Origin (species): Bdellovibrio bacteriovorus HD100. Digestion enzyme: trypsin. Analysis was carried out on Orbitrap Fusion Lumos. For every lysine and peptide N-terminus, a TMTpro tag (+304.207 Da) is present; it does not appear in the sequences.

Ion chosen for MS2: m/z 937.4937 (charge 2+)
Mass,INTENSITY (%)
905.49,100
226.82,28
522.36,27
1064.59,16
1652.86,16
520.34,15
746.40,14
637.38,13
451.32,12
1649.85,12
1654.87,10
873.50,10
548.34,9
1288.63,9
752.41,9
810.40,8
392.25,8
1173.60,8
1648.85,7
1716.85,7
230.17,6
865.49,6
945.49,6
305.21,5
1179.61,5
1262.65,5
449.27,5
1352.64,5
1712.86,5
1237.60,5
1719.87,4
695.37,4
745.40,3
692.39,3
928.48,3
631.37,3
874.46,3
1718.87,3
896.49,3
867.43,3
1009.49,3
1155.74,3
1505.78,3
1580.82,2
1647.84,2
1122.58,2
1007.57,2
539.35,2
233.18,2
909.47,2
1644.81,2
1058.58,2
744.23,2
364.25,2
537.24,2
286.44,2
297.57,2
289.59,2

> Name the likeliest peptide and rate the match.
1. SGVM[Oxidation]DGAALDDAK (99%)

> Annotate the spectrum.
451.32 is y1, 522.36 is y2, 637.38 is y3, 752.41 is y4, 865.49 is y5, 1007.57 is y7, 1064.59 is y8, 1179.61 is y9, 392.25 is b1, 449.27 is b2, 548.34 is b3, 695.37 is b4, 810.40 is b5, 867.43 is b6, 1009.49 is b8, 1122.58 is b9, 1237.60 is b10, 1352.64 is b11, 1262.65 is y10-CH4SO, 631.37 is b4-CH4SO, 746.40 is b5-CH4SO, 874.46 is b7-CH4SO, 945.49 is b8-CH4SO, 1058.58 is b9-CH4SO, 1173.60 is b10-CH4SO, 1288.63 is b11-CH4SO, 364.25 is a1, 520.34 is a3, 905.49 is prec-CH4SO++, 928.48 is prec-H2O++, 305.21 is cleaved tag

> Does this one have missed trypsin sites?
There are none.

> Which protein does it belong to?
Large ribosomal subunit protein uL10 (rplJ, Q6MJ05), residues 117 to 129.